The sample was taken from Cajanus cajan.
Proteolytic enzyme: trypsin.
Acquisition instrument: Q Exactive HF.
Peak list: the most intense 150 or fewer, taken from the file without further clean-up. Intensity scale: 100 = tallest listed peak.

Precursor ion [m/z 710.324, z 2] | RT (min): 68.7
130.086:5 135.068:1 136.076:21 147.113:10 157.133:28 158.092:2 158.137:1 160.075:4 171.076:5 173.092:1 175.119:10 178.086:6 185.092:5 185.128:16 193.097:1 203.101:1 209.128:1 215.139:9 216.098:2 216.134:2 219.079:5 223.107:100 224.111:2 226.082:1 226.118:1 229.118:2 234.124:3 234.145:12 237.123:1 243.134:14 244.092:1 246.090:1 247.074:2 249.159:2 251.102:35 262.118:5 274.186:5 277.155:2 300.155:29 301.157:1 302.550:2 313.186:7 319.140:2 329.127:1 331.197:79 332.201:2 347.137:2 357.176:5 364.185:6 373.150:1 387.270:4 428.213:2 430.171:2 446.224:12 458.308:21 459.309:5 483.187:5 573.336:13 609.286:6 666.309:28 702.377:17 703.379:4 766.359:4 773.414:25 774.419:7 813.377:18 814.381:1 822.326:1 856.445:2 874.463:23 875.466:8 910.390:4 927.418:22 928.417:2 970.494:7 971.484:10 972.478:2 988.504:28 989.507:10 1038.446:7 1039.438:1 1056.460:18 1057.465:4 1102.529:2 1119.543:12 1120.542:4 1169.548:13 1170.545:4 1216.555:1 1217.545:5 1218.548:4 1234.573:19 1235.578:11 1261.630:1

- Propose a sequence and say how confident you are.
  SYLENFGYDPSK
Probability correct: 99%

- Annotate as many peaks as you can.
  147.113 is y1; 234.145 is y2; 331.197 is y3; 446.224 is y4; 609.286 is y5; 666.309 is y6; 813.377 is y7; 927.418 is y8; 1056.460 is y9; 1169.548 is y10; 251.102 is b2; 364.185 is b3; 130.086 is y1-NH3; 216.134 is y2-H2O; 313.186 is y3-H2O; 428.213 is y4-H2O; 910.390 is y8-NH3; 1038.446 is y9-H2O; 223.107 is a2; 185.092 is internal PS; 215.139 is internal LE-CO; 216.098 is internal EN-CO; 226.082 is internal EN-H2O; 234.124 is internal NF-CO; 243.134 is internal LE; 244.092 is internal EN; 249.159 is internal YL-CO; 262.118 is internal NF; 277.155 is internal YL; 319.140 is internal NFG; 357.176 is internal LEN; 483.187 is internal FGYD; 136.076 is imm Y; 224.111 is a2 isotope; 332.201 is y3 isotope; 814.381 is y7 isotope; 928.417 is y8 isotope; 1057.465 is y9 isotope; 1170.545 is y10 isotope
Likely interfering peptide: ALDMNTAEDAIVR (2+, m/z 709.85): 175.119 is y1; 185.128 is b2; 274.186 is y2; 300.155 is b3; 387.270 is y3; 458.308 is y4; 573.336 is y5; 702.377 is y6; 773.414 is y7; 874.463 is y8; 988.504 is y9; 1119.543 is y10; 1234.573 is y11